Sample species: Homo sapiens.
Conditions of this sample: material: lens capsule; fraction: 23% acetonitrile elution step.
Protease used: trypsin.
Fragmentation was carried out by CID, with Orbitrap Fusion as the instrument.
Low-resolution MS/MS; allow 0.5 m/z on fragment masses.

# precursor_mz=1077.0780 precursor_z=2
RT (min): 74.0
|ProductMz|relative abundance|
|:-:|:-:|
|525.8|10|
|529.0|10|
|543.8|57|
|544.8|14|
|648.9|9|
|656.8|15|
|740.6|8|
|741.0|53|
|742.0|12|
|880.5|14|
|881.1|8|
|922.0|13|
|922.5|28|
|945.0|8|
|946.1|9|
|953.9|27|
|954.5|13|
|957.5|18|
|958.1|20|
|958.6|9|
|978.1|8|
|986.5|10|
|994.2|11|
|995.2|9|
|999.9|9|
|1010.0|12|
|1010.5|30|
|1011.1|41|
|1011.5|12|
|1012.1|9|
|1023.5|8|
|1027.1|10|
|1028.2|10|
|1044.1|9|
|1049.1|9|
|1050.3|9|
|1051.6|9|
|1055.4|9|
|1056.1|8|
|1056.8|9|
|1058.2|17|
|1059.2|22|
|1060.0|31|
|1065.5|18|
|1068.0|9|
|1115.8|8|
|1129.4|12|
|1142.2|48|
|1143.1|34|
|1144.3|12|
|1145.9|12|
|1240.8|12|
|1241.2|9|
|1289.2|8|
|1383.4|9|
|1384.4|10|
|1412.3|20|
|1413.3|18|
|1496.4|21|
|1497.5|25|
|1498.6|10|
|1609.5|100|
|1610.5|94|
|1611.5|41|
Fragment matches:
543.8	y5
1011.1	y9
1412.3	y13
529.0	b3 +[TMT6plex]-LVS
741.0	b5 +PD
1027.1	b8 +GTQ
1142.2	b9 +D
1383.4	b11 +QL
1496.4	b12 +L
1609.5	b13 +L
525.8	y5-H2O
994.2	y9-NH3
881.1	b7-H2O
1068.0	prec-H2O++
544.8	y5 13C
742.0	b5 13C
1143.1	b9 13C
1413.3	y13 13C
1610.5	b13 13C
Best candidate: [TMT6plex]-LVSPDGTQDQLLLPHAGY, probability 99%
Formula: C94[13C]4H154N23[15N]O30
Monoisotopic mass: 2152.1367 Da
Precursor error: +2.2 ppm
Neutral mass: 2152.141 Da